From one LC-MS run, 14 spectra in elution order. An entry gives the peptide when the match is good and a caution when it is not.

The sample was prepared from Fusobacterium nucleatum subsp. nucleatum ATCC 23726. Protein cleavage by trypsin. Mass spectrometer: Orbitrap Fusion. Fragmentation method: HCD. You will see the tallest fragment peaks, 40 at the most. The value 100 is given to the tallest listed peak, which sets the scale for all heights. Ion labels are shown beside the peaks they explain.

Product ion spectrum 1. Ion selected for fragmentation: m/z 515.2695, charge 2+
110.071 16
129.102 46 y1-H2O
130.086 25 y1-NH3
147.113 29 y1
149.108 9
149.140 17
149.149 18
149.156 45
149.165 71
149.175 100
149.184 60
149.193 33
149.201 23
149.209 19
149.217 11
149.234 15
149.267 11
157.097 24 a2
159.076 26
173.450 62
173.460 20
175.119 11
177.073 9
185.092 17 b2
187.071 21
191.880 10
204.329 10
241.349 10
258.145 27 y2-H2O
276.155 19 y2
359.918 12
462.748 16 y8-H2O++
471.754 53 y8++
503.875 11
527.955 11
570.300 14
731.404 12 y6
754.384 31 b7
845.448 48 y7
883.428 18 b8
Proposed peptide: SPNIRGEEK
Reliability: fairly high
Mass error: -0.6 ppm; Bond coverage: 5 of 8; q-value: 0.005; Organism: Fusobacterium nucleatum; Order taken from the database: I4-E7

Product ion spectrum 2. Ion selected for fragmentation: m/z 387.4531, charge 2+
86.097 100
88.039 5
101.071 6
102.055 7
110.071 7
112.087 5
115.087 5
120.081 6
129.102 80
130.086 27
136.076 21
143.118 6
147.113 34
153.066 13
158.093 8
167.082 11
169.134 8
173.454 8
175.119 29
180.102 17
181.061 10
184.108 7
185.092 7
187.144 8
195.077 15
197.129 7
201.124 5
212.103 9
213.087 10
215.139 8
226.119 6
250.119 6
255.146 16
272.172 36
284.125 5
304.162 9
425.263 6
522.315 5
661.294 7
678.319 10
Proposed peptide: unknown

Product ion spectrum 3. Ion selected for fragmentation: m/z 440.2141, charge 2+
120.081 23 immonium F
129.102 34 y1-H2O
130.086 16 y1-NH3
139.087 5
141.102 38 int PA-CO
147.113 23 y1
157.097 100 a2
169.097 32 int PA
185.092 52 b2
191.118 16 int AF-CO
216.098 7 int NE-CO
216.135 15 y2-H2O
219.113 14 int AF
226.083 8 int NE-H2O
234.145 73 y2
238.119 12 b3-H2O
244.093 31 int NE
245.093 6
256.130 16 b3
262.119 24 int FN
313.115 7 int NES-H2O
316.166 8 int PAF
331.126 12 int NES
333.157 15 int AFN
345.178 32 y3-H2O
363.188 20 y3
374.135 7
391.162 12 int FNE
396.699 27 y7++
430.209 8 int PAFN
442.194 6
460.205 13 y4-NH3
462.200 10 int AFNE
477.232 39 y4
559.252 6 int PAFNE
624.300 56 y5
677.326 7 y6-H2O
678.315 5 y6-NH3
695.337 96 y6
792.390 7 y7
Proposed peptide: SPAFNESK
Reliability: high
Mass error: +0.3 ppm; Bond coverage: 7 of 7; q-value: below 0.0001; Organism: Fusobacterium nucleatum; Order taken from the database: none

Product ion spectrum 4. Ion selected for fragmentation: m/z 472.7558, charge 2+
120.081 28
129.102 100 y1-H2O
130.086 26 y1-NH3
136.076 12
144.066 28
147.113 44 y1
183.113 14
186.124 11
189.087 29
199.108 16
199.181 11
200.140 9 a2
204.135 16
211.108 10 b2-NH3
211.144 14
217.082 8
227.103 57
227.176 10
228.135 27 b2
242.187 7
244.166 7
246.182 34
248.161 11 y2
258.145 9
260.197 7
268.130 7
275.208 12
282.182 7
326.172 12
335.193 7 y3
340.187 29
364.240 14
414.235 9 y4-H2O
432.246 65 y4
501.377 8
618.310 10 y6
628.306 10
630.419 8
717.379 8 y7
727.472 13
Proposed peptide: LNVADPSTK
Reliability: high
Mass error: -0.4 ppm; Bond coverage: 6 of 8; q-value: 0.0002; Organism: Fusobacterium nucleatum; Order taken from the database: L1-N2, A4-D5

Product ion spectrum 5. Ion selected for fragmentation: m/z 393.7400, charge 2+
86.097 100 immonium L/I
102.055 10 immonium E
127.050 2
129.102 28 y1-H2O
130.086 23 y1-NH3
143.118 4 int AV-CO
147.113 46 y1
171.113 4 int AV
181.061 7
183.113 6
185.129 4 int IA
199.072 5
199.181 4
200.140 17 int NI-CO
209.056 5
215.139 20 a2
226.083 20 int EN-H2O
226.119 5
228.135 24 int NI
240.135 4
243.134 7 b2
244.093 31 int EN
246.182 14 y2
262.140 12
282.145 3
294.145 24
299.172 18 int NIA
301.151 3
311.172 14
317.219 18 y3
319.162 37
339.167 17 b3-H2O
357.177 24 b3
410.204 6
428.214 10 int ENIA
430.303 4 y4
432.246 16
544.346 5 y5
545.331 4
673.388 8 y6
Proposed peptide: IENIAVK
Reliability: fairly high
Mass error: +0.9 ppm; Bond coverage: 6 of 6; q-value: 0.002; Order taken from the database: none

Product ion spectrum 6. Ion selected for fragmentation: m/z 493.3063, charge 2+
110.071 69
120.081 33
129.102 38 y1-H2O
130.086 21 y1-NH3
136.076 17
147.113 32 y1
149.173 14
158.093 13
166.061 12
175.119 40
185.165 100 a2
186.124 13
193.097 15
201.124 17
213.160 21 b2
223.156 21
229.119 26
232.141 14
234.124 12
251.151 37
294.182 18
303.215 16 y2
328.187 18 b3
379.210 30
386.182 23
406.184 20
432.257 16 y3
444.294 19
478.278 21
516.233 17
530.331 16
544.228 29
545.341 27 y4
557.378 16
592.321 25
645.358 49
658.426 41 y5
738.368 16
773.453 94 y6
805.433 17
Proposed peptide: VIDLIERK
Reliability: high
Mass error: +1.3 ppm; Bond coverage: 6 of 7; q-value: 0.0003; Organism: Fusobacterium nucleatum; Order taken from the database: V1-I2

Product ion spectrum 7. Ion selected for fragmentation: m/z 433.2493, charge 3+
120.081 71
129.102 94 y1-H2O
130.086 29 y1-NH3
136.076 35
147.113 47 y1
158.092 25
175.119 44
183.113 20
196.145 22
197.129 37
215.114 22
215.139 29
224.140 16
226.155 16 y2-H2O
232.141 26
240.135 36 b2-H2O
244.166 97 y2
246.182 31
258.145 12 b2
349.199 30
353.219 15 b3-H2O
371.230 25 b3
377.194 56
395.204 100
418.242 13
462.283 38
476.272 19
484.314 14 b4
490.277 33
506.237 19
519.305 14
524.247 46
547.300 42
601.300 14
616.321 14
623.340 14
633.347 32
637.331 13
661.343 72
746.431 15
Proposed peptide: KEILEQAELPK
Reliability: high
Mass error: -2.2 ppm; Bond coverage: 5 of 10; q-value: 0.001; Organism: Fusobacterium nucleatum; Order taken from the database: K1-E2, E5-L9
Probable second peptide in the scan: RGYIGNLEYGR/3 at m/z 433.23, with 175.119 -> y1, 232.141 -> y2, 377.194 -> b3, 395.204 -> y3, 490.277 -> b4, 524.247 -> y4, 547.300 -> b5, 637.331 -> y5, 661.343 -> b6

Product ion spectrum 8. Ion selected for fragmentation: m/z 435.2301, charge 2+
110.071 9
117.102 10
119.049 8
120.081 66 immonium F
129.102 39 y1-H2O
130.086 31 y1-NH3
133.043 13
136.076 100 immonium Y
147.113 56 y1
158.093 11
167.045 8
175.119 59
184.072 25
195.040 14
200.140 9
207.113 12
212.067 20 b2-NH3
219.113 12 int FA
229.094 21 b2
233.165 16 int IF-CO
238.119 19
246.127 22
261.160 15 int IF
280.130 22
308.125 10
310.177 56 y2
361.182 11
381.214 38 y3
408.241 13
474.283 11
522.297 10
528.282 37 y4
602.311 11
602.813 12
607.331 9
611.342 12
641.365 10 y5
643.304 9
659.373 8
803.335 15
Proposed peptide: NNIFAYK
Reliability: fairly high
Mass error: +1.5 ppm; Bond coverage: 5 of 6; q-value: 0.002; Organism: Fusobacterium nucleatum; Order taken from the database: none

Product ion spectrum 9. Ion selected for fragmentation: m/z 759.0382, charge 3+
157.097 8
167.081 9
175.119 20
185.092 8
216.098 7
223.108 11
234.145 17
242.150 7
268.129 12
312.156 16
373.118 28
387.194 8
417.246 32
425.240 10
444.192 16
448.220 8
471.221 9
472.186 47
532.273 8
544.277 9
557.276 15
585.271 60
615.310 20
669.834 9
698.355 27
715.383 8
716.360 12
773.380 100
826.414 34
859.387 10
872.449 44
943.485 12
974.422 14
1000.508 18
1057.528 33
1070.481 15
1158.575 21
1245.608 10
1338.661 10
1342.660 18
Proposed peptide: unknown

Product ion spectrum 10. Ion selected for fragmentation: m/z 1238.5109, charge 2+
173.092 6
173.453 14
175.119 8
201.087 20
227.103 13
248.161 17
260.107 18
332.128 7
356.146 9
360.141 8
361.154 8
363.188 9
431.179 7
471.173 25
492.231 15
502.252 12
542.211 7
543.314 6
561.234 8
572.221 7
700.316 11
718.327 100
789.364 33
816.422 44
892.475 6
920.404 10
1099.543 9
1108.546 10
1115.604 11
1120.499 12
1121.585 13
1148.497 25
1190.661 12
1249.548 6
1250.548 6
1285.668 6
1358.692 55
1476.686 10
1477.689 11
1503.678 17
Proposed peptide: no peptide assigned
A peptide near this m/z would explain some peaks: AEMQTSTMSEETPMMAPEEDTK/2 at m/z 1237.51, with 201.087 -> b2, 248.161 -> y2, 332.128 -> b3, 363.188 -> y3, 492.231 -> y4, 561.234 -> b5, 718.327 -> y6, 789.364 -> y7, 920.404 -> y8, 1148.497 -> y10, 1249.548 -> y11

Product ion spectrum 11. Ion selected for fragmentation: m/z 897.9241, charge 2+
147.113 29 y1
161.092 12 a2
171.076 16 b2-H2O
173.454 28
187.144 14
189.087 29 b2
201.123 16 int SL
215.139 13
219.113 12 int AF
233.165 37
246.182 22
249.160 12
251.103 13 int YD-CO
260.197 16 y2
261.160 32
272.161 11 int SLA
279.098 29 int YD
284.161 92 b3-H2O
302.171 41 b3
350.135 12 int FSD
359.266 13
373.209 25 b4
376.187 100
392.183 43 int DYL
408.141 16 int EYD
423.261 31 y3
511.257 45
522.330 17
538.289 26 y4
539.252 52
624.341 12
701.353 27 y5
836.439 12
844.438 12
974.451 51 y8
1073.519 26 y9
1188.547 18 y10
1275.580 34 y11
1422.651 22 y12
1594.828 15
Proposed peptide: TSLAFSDVGSEYDYLK
Reliability: high
Mass error: -1.3 ppm; Bond coverage: 12 of 15; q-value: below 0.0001; Organism: Fusobacterium nucleatum; Order taken from the database: T1-S2, G9-E11

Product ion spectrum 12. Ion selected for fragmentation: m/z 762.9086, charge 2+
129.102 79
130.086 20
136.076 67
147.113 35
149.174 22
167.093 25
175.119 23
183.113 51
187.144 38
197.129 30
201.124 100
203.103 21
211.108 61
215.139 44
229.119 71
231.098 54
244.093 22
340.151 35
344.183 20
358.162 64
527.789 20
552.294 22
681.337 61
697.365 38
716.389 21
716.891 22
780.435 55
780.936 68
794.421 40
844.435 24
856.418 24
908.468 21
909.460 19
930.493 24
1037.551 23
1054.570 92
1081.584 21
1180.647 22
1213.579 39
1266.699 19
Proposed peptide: unknown

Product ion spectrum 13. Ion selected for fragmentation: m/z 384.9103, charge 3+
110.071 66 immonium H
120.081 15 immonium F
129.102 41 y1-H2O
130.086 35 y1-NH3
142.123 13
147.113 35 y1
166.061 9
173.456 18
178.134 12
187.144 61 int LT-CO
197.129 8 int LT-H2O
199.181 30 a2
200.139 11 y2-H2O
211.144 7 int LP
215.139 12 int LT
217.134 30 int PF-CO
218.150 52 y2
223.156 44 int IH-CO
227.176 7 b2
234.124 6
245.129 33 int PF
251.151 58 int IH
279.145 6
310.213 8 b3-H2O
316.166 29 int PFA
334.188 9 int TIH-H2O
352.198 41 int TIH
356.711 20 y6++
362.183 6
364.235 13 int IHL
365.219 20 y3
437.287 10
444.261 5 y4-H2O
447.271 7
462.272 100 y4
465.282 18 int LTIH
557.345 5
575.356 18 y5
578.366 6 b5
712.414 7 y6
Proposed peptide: ILTIHLPFAK
Reliability: high
Mass error: +2.1 ppm; Bond coverage: 7 of 9; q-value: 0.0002; Organism: Fusobacterium nucleatum; Order taken from the database: T3-I4

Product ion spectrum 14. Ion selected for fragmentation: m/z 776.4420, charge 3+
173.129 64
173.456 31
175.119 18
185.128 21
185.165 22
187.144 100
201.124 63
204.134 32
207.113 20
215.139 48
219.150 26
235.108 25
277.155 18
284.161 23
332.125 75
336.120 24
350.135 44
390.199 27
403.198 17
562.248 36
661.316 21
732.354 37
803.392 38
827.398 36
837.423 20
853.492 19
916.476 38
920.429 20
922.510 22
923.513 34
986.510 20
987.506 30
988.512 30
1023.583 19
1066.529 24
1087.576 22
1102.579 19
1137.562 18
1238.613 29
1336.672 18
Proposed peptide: none found